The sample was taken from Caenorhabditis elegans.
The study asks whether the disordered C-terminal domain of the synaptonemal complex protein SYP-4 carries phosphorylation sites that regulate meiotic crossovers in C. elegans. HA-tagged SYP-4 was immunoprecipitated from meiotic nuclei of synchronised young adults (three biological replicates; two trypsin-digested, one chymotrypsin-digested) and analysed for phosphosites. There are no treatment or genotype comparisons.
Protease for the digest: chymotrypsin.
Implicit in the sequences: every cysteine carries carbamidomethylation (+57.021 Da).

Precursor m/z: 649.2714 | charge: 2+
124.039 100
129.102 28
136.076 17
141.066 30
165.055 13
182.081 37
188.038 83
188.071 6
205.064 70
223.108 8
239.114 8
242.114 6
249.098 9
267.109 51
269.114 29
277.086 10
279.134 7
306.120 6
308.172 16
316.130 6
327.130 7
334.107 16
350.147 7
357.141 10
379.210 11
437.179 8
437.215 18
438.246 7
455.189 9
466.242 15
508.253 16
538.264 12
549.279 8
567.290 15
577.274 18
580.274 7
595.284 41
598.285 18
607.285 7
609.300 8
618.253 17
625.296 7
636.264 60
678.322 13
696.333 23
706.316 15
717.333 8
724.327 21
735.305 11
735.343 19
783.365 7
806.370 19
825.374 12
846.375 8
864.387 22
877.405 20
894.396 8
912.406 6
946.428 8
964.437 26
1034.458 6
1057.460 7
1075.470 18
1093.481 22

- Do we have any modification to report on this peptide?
  Yes. Modification(s): oxidation on M2.

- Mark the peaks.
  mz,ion
182.081,y1 +Y
269.114,y2 +S
636.264,y5 +HET
806.370,y7 +GI
877.405,y8 +A
964.437,y9 +S
1093.481,y10 +E
205.064,b2 +GM[+15.9949]
334.107,b3 +E
618.253,y5-H2O
946.428,y9-H2O
1075.470,y10-H2O
141.066,b2-CH4SO
357.141,b4-CH4SO
598.285,b7-CH4SO
735.343,b8-CH4SO
864.387,b9-CH4SO
308.172,internal-GIH
379.210,internal-AGIH
437.215,internal-GIHE
455.189,internal-HETS
136.076,imm. Y

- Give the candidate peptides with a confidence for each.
  GM[+15.9949]ESAGIHETSY, confident, 99%